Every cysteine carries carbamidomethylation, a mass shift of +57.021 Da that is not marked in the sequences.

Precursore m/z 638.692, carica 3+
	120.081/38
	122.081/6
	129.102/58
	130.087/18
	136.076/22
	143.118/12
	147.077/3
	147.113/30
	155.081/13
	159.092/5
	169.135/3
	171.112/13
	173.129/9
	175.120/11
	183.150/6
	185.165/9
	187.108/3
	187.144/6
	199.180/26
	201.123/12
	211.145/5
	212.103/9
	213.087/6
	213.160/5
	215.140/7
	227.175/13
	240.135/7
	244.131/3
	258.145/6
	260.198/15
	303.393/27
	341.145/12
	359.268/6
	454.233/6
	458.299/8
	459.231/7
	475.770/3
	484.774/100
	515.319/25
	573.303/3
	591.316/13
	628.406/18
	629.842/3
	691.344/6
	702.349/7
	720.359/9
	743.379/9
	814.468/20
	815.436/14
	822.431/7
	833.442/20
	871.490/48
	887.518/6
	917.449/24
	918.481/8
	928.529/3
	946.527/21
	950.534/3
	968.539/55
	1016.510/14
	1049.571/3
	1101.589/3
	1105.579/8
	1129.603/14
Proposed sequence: ILEKDFSLPGGELGPTLK
Match confidence: high, 99%
PTMs: none
Chemical formula: C88H144N20O27
Monoisotopic mass: 1913.0510 Da
Explained intensity: 72%
Observed mass: 1913.054 Da
Assigned peaks:
  120.081 Imm-F
  129.102 y1-H2O+
  130.087 y1-NH3+
  143.118 internal-LG-CO
  147.113 y1+
  155.081 internal-PG
  171.112 internal-LG
  173.129 internal-SL-CO
  183.150 internal-LP-CO
  187.144 internal-TL-CO
  199.180 a2+
  201.123 internal-SL
  211.145 internal-LP
  212.103 internal-PGG
  215.140 internal-TL
  227.175 b2+
  240.135 internal-EK-H2O
  244.131 internal-KD
  258.145 internal-EK
  260.198 y2+
  341.145 internal-PGGE
  454.233 internal-PGGEL
  458.299 y4+
  475.770 y10-H2O++
  484.774 y10++
  515.319 y5+
  628.406 y6+
  814.468 y8+
  815.436 b7-H2O+
  833.442 b7+
  871.490 y9+
  946.527 b8+
  950.534 y10-H2O+
  968.539 y10+

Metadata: The protein sample was treated with trypsin for digestion. Spectra were acquired by HCD fragmentation.